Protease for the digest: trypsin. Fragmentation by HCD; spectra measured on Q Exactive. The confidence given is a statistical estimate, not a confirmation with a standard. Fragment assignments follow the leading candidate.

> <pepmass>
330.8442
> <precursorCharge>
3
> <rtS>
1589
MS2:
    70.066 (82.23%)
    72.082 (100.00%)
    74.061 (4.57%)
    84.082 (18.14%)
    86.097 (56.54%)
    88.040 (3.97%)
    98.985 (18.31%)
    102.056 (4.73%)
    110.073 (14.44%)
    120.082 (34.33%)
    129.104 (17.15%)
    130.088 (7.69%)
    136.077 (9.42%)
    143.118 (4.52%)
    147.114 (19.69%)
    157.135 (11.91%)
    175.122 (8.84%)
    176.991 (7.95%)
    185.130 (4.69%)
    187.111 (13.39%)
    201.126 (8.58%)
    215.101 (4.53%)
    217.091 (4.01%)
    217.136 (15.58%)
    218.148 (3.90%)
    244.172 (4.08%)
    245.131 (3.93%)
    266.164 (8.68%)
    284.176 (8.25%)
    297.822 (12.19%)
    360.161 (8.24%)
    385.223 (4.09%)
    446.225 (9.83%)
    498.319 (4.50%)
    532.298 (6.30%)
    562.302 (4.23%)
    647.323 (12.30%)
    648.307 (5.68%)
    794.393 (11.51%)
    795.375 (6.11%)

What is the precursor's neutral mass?
With 1.00728 as the proton mass, (m/z − 1.00728) × 3 = 989.511 Da.

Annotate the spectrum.
70.07 is imm(P), 72.08 is imm(V), 74.06 is y1++, 84.08 is imm(K-NH3), 88.04 is imm(D), 110.07 is imm(H), 120.08 is imm(F), 129.10 is y1-H2O, 130.09 is y1-NH3, 147.11 is y1, 217.14 is internal PF-CO, 245.13 is internal PF, 266.16 is y2-H2O, 284.18 is y2, 297.82 is y7+++, 360.16 is internal PFD, 385.22 is y3, 446.23 is y7++, 532.30 is y4, 647.32 is y5, 794.39 is y6

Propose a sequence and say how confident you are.
VPFDFTHK
Probability correct: 99%
Could also be: none found